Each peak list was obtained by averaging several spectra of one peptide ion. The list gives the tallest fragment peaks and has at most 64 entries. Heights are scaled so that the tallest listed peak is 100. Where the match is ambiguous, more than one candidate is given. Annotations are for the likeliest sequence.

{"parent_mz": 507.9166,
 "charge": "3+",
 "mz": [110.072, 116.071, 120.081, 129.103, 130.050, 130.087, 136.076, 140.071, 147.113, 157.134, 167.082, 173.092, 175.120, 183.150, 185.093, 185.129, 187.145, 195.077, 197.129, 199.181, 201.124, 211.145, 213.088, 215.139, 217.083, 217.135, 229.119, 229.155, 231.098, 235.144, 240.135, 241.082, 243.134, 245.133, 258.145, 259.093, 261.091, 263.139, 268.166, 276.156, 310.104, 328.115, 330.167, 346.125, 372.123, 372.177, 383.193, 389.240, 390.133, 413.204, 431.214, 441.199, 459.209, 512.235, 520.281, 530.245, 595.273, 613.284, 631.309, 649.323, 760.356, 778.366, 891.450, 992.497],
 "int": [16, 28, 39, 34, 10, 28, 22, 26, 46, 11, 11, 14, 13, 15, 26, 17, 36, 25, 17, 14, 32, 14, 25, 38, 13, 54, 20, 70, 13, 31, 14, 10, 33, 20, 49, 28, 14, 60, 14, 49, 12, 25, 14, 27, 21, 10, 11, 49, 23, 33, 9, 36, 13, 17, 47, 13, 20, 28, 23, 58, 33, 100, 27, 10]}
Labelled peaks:
  778.366 y6+
  649.323 y5+
  217.135 internal-ML-CO
  276.156 y2+
  258.145 y2-H2O+
  389.240 y3+
  520.281 y4+
  147.113 y1+
  215.139 internal-TL
  441.199 b4-H2O+
  187.145 internal-TL-CO
  129.103 y1-H2O+
  243.134 internal-LE
  760.356 y6-H2O+
  201.124 internal-DL-CO
  613.284 b6-H2O+
  259.093 internal-EE
  130.087 y1-NH3+
  346.125 b3+
  891.450 y7+
  328.115 b3-H2O+
  213.088 b2-H2O+
  390.133 internal-EEM
  372.123 internal-EEM-H2O
  229.119 internal-DL
  245.133 internal-ML
  197.129 internal-TL-H2O
  512.235 b5-H2O+
  185.129 internal-LA
  261.091 internal-EM
  173.092 internal-AT
  330.167 internal-TDL
  459.209 b4+
  530.245 b5+
  231.098 b2+
  217.083 internal-TD
  157.134 internal-LA-CO
  372.177 internal-LEE
  992.497 y8+
  241.082 internal-EE-H2O
  431.214 a4+
Proposed sequence: ETDLATLEEMLEK, very high, 99%
Modifications: none
Backbone bonds with an ion: 11 of 12
Order not shown by the fragments: E1-T2

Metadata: The analysed material came from Escherichia coli. Tandem mass spectra were obtained by HCD.